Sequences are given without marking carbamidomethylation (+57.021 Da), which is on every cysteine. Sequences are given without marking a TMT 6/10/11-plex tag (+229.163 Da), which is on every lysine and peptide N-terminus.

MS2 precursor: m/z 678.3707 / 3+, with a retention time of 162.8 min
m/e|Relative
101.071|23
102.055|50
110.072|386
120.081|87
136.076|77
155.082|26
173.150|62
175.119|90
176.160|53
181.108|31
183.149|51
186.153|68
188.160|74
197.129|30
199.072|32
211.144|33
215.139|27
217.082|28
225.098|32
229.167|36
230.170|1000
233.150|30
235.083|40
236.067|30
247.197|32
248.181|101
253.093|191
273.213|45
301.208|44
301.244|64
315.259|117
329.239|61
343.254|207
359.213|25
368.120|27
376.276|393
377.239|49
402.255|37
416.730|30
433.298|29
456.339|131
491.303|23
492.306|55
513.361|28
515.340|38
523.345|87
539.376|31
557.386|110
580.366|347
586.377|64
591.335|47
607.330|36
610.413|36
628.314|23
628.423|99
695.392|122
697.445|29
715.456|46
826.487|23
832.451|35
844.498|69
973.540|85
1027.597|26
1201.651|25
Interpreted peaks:
376.276 y1
523.345 y2
580.366 y3
695.392 y4
832.451 y5
416.730 y5(2+)
343.254 b1
456.339 b2
557.386 b3
628.423 b4
715.456 b5
844.498 b6
973.540 b7
1201.651 b9
539.376 b3-H2O
610.413 b4-H2O
697.445 b5-H2O
826.487 b6-H2O
315.259 a1
197.129 LT-H2O internal
199.072 SE-H2O internal
215.139 LT internal
217.082 SE internal
225.098 DH-CO internal
253.093 DH internal
368.120 DHD internal
102.055 immonium E
110.072 immonium H
120.081 immonium F
230.170 tag ion
Top hit: LLTASEELDHDGFK
Est. probability: 0.99
Formula: C85[13C]8H147N19[15N]2O29
Theoretical neutral mass: 2032.0883 Da
Error: +1.0 ppm
Bond coverage: 12 of 13
Observed mass: 2032.090 Da
Order taken from the database: L8-D9

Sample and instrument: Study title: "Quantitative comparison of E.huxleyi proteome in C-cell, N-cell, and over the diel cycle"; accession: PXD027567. Sample species: Emiliania huxleyi. The protease here was trypsin. Data were collected with HCD fragmentation on Q Exactive HF.